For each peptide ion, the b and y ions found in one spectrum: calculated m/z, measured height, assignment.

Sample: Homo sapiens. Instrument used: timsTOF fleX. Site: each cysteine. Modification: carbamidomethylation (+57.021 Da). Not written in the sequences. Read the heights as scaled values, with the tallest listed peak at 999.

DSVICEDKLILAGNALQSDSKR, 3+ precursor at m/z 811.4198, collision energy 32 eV
390.246   999 <y3>
1009.520   806 <y18++>
743.423   789 <y14++>
302.135   710 <b3>
643.837   701 <b11++>
505.273   596 <y4>
720.363   561 <y6>
929.505   508 <y17++>
592.305   491 <y5>
573.797   456 <y11++>
1173.582   447 <b10>
819.319   421 <b7>
1146.586   421 <y11>
587.295   394 <b10++>
630.339   368 <y12++>
1075.549   342 <y10>
833.448   202 <y7>
1018.528   175 <y9>
1357.703   175 <b12>
1060.498   79 <b9>
1129.570   79 <b21++>

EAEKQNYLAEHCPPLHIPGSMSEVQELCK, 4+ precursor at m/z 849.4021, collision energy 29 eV
634.286   999 <y11++>
682.813   783 <y12++>
1267.566   726 <y11>
737.325   681 <b12++>
1015.991   659 <b17++>
1123.512   590 <y9>
1210.544   443 <y10>
1364.618   102 <y12>

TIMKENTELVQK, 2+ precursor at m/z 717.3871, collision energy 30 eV
717.360   999 <b6>
717.414   717 <y6>
487.324   666 <y4>
1219.635   577 <y10>
960.500   551 <y8>
831.457   500 <y7>

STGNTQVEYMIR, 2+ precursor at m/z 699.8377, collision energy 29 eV
589.258   999 <b6>
938.476   715 <y7>
711.349   431 <y5>
1210.589   362 <y10>
810.418   258 <y6>
1039.524   258 <y8>

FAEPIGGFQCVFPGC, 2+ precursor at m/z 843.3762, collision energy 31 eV
333.123   999 <y3>
1353.630   464 <b12>
480.191   438 <y4>
819.404   418 <b8>
1128.460   341 <y10>
348.155   296 <b3>
867.349   270 <y7>
1014.417   250 <y8>
672.335   240 <b7>
558.292   229 <b5>
947.462   229 <b9>
1338.597   219 <y12>
615.314   204 <b6>
1107.493   199 <b10>
1071.439   189 <y9>
579.260   178 <y5>
445.208   148 <b4>
739.290   138 <y6>
1206.561   107 <b11>
1507.704   107 <b14>

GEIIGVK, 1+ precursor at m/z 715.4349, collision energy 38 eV
416.287   999 <y4>
303.203   480 <y3>
470.261   387 <b5>
569.329   353 <b6>
529.371   279 <y5>
413.239   127 <b4>
300.155   113 <b3>